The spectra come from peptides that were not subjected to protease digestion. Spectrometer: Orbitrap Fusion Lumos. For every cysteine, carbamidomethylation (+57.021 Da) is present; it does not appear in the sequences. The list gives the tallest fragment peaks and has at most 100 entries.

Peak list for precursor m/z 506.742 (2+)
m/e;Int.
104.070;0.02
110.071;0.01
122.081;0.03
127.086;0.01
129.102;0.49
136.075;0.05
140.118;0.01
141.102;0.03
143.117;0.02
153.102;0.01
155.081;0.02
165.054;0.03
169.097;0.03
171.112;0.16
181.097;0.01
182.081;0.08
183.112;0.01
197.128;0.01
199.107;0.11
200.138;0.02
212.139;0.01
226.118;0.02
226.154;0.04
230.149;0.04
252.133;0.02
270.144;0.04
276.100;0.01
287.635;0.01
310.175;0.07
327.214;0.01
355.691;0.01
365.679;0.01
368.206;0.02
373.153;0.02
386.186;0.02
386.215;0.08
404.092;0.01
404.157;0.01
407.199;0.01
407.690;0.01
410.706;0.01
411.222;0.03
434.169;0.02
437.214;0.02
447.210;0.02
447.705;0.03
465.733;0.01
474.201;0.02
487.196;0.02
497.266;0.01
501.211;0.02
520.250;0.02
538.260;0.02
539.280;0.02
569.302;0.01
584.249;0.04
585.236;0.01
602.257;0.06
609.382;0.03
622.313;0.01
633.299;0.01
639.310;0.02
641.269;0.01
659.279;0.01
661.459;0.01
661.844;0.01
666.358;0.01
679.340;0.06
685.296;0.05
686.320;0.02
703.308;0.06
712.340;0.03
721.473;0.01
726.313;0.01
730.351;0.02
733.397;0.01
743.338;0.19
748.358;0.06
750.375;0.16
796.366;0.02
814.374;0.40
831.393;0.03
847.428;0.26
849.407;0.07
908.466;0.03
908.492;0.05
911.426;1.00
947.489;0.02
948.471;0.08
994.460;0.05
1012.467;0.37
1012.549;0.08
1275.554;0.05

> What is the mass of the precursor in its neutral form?
1011.469 Da, from (m/z − 1.00728) × 2.

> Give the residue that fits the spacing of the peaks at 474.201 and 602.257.
The spacing comes out at 128.056. That corresponds to glutamine (Q), residue mass 128.059.

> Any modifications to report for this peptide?
Yes (oxidation on M5).

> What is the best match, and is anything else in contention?
TPAGM(ox)QTKY
Probability correct: 99%

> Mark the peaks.
136.075 immonium Y, 141.102 int. PA-CO, 169.097 int. PA, 171.112 a2, 181.097 b2-H2O, 182.081 y1, 199.107 b2, 212.139 int. TK-H2O, 226.118 int. PAG, 230.149 int. TK, 252.133 b3-H2O, 270.144 b3, 276.100 int. M(ox)Q, 310.175 y2, 373.153 int. PAGM(ox), 404.157 int. AGM(ox)Q, 407.199 b8-H2O++, 407.690 y7++, 411.222 y3, 434.169 int. GM(ox)QT, 447.210 y8-H2O++, 447.705 y8-NH3++, 474.201 b5, 501.211 int. PAGM(ox)Q, 538.260 b6-CH4SO, 539.280 y4, 584.249 b6-H2O, 585.236 b6-NH3, 602.257 b6, 622.313 y5-CH4SO, 639.310 b7-CH4SO, 679.340 y6-CH4SO, 685.296 b7-H2O, 686.320 y5, 703.308 b7, 726.313 y6-NH3, 743.338 y6, 750.375 y7-CH4SO, 796.366 y7-H2O, 814.374 y7, 831.393 b8, 847.428 y8-CH4SO, 911.426 y8, 1012.467 parent

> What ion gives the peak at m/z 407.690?
That peak, m/z 407.690, is y7++: the last 7 residues (AGMQTKY), charge 2+.

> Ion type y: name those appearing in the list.
y1, y2, y3, y4, y5, y6, y7 and y8.

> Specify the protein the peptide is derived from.
Diamine oxidase [copper-containing] (AOC1, P19801, Homo sapiens), residues 363 to 371.